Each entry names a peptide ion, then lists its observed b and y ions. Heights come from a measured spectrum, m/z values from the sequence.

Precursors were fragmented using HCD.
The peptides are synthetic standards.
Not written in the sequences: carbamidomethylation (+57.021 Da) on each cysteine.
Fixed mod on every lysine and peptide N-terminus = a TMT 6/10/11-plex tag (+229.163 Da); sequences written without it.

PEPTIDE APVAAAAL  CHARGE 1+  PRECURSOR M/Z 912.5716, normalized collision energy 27
710.440 / 100 b6
781.477 / 89 b7
639.403 / 84 b5
301.207 / 77 b1
568.366 / 62 b4
612.372 / 57 y7
497.328 / 45 b3
398.260 / 6 b2
416.250 / 3 y5
345.213 / 1 y4

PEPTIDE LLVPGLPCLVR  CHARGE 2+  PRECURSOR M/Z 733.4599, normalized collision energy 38
456.338 / 100 b2
343.254 / 78 b1
555.407 / 61 b3
911.513 / 50 y8
175.119 / 27 y1
822.565 / 13 b6
1123.666 / 12 y10
1010.582 / 11 y9
709.481 / 8 b5
644.355 / 7 y5
274.187 / 3 y2
387.271 / 3 y3
814.460 / 3 y7
1079.648 / 1 b8

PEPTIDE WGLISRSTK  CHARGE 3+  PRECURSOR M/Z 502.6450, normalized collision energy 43
586.355 / 100 b3
473.271 / 76 b2
564.355 / 60 y3
376.276 / 49 y1
477.323 / 35 y2
545.843 / 25 y8²⁺
416.250 / 22 b1
699.439 / 21 b4
471.790 / 12 b6²⁺
404.248 / 8 y5²⁺
786.471 / 7 b5
360.732 / 5 y4²⁺
517.332 / 5 y7²⁺
515.306 / 4 b7²⁺
565.830 / 4 b8²⁺
1090.678 / 4 y8
460.790 / 3 y6²⁺
239.165 / 2 y2²⁺
807.489 / 2 y5
920.573 / 2 y6

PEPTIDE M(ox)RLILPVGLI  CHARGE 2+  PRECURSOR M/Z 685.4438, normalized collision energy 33
619.896 / 100 b9²⁺
563.354 / 84 b8²⁺
534.844 / 40 b7²⁺
498.329 / 37 y5
485.309 / 23 b6²⁺
436.783 / 22 b5²⁺
245.186 / 19 y2
872.559 / 18 b5
132.102 / 13 y1
1125.702 / 12 b8
611.413 / 9 y6
759.475 / 6 b4
1068.680 / 6 b7
302.207 / 5 y3
993.682 / 3 y9
377.206 / 2 b1
533.307 / 2 b2
646.391 / 2 b3
1238.786 / 2 b9

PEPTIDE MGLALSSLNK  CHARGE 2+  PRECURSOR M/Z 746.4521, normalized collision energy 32
602.353 / 100 b4
777.467 / 97 y5
531.316 / 87 b3
961.588 / 76 y7
715.437 / 69 b5
1131.693 / 67 y9
890.551 / 65 y6
361.211 / 61 b1
418.232 / 52 b2
490.319 / 48 y2
690.435 / 48 y4
376.276 / 46 y1
802.469 / 37 b6
889.501 / 32 b7
603.403 / 23 y3
1002.586 / 23 b8
1116.628 / 23 b9
1074.672 / 18 y8

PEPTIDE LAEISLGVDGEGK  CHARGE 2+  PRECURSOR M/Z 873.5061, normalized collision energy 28
619.361 / 100 y4
543.334 / 66 b3
433.297 / 52 y2
343.254 / 48 b1
656.418 / 43 b4
890.478 / 40 y7
1127.651 / 35 b9
414.291 / 31 b2
743.450 / 26 b5
1090.594 / 26 y9
734.388 / 24 y5
856.534 / 23 b6
1203.678 / 13 y10
376.276 / 12 y1
913.556 / 12 b7
1403.758 / 12 y12
1003.562 / 11 y8
1012.624 / 9 b8
833.457 / 8 y6
1313.715 / 8 b11
1332.721 / 6 y11
562.340 / 4 y3
1184.672 / 2 b10
1370.736 / 2 b12

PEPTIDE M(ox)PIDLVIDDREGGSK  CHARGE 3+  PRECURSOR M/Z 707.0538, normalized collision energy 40
489.264 / 100 y7²⁺
431.751 / 60 y6²⁺
871.978 / 40 y14²⁺
709.396 / 38 y11²⁺
577.351 / 30 y4
706.393 / 23 y5
376.276 / 17 y1
377.206 / 16 b1
707.384 / 13 b10²⁺
702.369 / 12 b4
520.329 / 11 y3
463.308 / 7 y2
766.910 / 7 y12²⁺
815.453 / 6 b5
914.522 / 6 b6
977.521 / 6 y7
546.778 / 5 y8²⁺
652.854 / 5 y10²⁺
862.494 / 5 y6
1205.632 / 5 y9
603.320 / 4 y9²⁺
1092.548 / 3 y8
1304.701 / 3 y10
1532.812 / 3 y12
1743.878 / 3 b14
587.342 / 2 b3
1417.785 / 2 y11
474.258 / 1 b2

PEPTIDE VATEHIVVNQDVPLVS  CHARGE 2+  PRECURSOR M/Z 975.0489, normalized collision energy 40
630.366 / 100 b4
767.425 / 95 b5
880.509 / 35 b6
979.577 / 21 b7
400.276 / 16 b2
501.323 / 16 b3
539.827 / 14 b8²⁺
329.239 / 12 b1
718.391 / 12 b11²⁺
415.255 / 9 y4
205.118 / 7 y2
596.848 / 7 b9²⁺
629.350 / 5 y6
660.877 / 5 b10²⁺
1078.646 / 5 b8
1192.689 / 2 b9
1435.774 / 2 b11

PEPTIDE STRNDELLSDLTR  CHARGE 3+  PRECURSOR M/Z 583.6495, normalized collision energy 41
680.849 / 100 b10²⁺
402.214 / 84 b5²⁺
389.251 / 64 y3
175.119 / 50 y1
466.735 / 35 b6²⁺
591.310 / 35 y5
704.394 / 28 y6
523.277 / 23 b7²⁺
946.520 / 19 y8
579.819 / 17 b8²⁺
817.478 / 15 y7
287.679 / 13 b3²⁺
623.335 / 10 b9²⁺
344.701 / 9 b4²⁺
418.250 / 8 b2
504.278 / 8 y4
276.167 / 7 y2
787.915 / 6 b12²⁺
317.202 / 5 b1
737.391 / 5 b11²⁺
1175.590 / 5 y10
932.464 / 4 b6
1061.547 / 4 y9
803.421 / 3 b5
1045.548 / 3 b7
1360.691 / 3 b10
666.349 / 2 y11²⁺
716.873 / 2 y12²⁺